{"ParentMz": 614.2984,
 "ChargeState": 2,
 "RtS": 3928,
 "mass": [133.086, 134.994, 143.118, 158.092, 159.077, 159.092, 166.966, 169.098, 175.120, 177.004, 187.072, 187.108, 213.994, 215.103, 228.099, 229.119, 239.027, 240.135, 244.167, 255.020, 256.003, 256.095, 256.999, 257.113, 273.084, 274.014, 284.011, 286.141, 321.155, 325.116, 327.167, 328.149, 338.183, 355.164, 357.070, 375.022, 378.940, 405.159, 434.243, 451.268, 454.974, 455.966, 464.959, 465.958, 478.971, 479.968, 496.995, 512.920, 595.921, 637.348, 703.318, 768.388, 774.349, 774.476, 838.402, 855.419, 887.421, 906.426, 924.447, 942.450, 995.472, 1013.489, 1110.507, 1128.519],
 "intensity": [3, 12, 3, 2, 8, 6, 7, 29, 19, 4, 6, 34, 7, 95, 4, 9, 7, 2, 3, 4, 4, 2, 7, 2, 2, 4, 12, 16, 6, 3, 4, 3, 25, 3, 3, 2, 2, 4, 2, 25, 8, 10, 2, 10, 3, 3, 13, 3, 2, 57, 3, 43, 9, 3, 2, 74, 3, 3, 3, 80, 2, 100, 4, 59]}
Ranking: {"VDASSMWLYR": 0.99}
Chemical formula: C55H82N14O16S
Calculated monoisotopic mass: 1226.5754 Da
Precursor mass error: +5.6 ppm
Explained intensity: 76%
Measured neutral mass: 1226.582 Da
Explained peaks: y1 175.12 | y2 338.18 | y3 451.27 | y4 637.35 | y5 768.39 | y6 855.42 | y7 942.45 | y8 1013.49 | y9 1128.52 | b2 215.10 | b3 286.14 | y1-NH3 158.09 | y2-NH3 321.16 | y3-NH3 434.24 | y6-NH3 838.40 | y7-H2O 924.45 | y8-H2O 995.47 | y9-H2O 1110.51 | b4-H2O 355.16 | a2 187.11 | internal AS 159.08 | internal DA 187.07 | internal SMW 405.16 | imm W 159.09

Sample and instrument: Species of origin: Homo sapiens. Digestion was done with trypsin. Peptide fragmentation: HCD.